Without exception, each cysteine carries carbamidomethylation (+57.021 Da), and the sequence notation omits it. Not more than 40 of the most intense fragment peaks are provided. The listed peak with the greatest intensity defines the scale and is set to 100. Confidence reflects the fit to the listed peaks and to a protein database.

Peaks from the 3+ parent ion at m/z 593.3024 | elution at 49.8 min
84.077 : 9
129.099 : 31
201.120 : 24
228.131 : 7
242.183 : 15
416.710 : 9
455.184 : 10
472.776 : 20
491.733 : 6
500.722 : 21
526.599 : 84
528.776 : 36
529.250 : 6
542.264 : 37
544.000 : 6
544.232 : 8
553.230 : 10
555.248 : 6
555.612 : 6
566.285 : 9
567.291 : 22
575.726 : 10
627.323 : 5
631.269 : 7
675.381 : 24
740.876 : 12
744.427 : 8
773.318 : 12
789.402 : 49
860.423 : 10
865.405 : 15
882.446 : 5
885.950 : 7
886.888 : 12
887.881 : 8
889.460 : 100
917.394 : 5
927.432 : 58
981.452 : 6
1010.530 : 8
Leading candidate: LSPNENIHEIGDQIAK
Chance of being right: 90%
Molecular formula: C76H124N22O27
Calculated monoisotopic mass: 1776.9006 Da
Precursor mass error: -8.6 ppm
Cleavages seen: 5 of 15
Precursor neutral mass: 1776.885 Da
Stretches of unproven order: N4-I7, H8-E9, I10-K16
Fragment matches:
y15^3+: 555.612
y13^2+: 740.876
y7: 744.427
y14^2+: 789.402
precursor^2+: 889.460
y9: 1010.530

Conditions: Species of origin: Cuniculiplasma divulgatum. The sample: strain: S5 (JCM 30642T); material: cells; medium: modified DSMZ medium 88. Proteolysis was carried out with trypsin.